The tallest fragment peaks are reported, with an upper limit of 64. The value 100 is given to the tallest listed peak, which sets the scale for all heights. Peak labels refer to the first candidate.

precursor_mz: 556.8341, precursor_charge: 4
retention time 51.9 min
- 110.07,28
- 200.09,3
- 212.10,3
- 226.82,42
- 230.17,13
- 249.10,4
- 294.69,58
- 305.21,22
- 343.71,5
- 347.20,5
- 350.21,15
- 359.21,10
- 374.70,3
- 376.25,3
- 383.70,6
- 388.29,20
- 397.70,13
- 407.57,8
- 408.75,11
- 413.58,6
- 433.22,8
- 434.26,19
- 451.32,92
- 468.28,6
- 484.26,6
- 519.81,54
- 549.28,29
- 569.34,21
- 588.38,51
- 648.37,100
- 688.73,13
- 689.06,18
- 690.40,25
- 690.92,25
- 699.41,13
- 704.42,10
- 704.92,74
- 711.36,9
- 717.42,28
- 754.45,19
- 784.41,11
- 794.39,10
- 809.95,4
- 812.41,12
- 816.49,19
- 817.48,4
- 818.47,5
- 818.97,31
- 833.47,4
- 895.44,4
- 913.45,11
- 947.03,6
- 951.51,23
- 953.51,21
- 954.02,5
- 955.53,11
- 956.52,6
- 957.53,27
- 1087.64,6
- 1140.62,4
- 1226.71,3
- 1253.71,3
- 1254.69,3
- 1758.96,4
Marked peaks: {"y1": 451.32, "y2": 588.38, "y2++": 294.69, "y3": 717.42, "y3++": 359.21, "y4": 816.49, "y4++": 408.75, "y7": 1087.64, "b1": 434.26, "b2": 549.28, "b4++": 519.81, "b5++": 569.34, "b7++": 648.37, "b8++": 704.92, "b9++": 754.45, "b10++": 818.97, "y3-H2O": 699.41, "y3-H2O++": 350.21, "Imm-H": 110.07, "whole tag": 305.21}
Proposed peptide: [TMTpro]-EN[Deamidated]GK[TMTpro]VTGIVEHK[TMTpro]
How sure: 99%
Theoretical neutral mass: 2223.3045 Da; Explained intensity: 62%; Cleavages seen: 9 of 11; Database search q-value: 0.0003; Observed mass: 2223.307 Da; Order not shown by the fragments: G3-K4, T6-G7

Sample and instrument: The protease used was trypsin. Source instrument: Orbitrap Fusion Lumos.